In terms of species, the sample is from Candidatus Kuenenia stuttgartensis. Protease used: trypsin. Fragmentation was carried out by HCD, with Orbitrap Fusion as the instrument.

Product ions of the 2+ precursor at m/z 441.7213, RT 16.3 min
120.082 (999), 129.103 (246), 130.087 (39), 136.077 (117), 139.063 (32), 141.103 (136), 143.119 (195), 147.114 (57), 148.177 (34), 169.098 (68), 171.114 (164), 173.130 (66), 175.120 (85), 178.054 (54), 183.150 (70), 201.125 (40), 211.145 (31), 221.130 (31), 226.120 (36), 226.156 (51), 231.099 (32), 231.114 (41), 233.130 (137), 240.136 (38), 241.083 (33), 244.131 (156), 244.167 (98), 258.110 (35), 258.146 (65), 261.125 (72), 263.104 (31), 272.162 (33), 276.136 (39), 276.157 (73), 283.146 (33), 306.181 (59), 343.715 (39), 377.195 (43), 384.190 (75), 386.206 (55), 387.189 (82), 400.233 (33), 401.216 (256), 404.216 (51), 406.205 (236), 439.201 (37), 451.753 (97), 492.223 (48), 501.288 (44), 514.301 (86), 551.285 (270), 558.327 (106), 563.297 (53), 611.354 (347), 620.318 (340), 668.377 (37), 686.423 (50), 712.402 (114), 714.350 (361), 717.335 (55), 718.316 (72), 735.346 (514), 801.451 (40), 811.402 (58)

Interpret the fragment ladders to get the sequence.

Neutral precursor mass: 881.428 Da, from m/z 441.7213 at charge 2+.

y ladder from the C-terminus, baseline water + proton = 19.018:
y1 147.114: +128.096 = K
y2 276.157: +129.043 = E
y3 404.216: +128.059 = Q
y4 551.285: +147.069 = F
y5 714.350: +163.065 = Y
y6 811.402: +97.052 = P
From the last y ion to the intact peptide (MH+): 71.03 = A

Peptide matched to the spectrum: APYFQEK, computed mass 881.428 Da.

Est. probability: 99%
Annotated peaks:
  120.082 imm(F)
  714.350 y5
  551.285 y4
  129.103 y1-H2O
  406.205 y6^2
  141.103 a2
  136.077 imm(Y)
  387.189 y3-NH3
  276.157 y2
  718.316 b6-H2O
  169.098 b2
  258.146 y2-H2O
  811.402 y6
  147.114 y1
  386.206 y3-H2O
  404.216 y3
  130.087 y1-NH3
  439.201 YFQ internal